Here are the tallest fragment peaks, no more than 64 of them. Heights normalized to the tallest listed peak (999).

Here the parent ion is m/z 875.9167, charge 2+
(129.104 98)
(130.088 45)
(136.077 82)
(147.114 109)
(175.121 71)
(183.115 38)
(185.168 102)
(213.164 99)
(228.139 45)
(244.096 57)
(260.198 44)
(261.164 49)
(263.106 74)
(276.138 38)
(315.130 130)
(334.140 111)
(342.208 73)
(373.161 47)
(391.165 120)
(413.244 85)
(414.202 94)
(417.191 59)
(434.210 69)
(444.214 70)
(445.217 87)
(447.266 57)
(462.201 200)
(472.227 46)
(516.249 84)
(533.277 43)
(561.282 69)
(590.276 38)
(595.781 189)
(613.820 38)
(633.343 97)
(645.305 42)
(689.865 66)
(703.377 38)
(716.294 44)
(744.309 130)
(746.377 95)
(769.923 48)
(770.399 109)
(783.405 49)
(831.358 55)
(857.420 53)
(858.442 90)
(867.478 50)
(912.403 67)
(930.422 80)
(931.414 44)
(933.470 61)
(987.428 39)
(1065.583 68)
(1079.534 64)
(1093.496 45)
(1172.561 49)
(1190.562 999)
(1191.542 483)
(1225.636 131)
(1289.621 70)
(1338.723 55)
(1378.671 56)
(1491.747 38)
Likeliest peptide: GAFDAVPC(cam)YHWSVGGK, probability 0.99
Elemental formula: C80H111N21O22S; Intensity explained: 43%; Cleavages seen: 10 of 15; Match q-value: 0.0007; Protein: Monofunctional C1-tetrahydrofolate synthase, mitochondrial (MTHFD1L, Q6UB35); Neutral mass: 1749.819 Da
Ion assignments:
147.114	y1
447.266	y5
633.343	y6
770.399	y7
933.470	y8
1093.496	y9
1190.562	y10
595.781	y10 2+
1289.621	y11
645.305	y11 2+
276.138	b3
391.165	b4
462.201	b5
129.104	y1-H2O
130.088	y1-NH3
434.210	a5
334.140	internal AFD
136.077	Imm-Y

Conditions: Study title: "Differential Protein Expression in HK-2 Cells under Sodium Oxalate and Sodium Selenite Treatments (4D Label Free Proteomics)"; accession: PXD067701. The sample was taken from Homo sapiens. Conditions of this sample: strain: HK-2; material: cells. Proteolytic enzyme: trypsin. These are HCD spectra acquired on Q Exactive.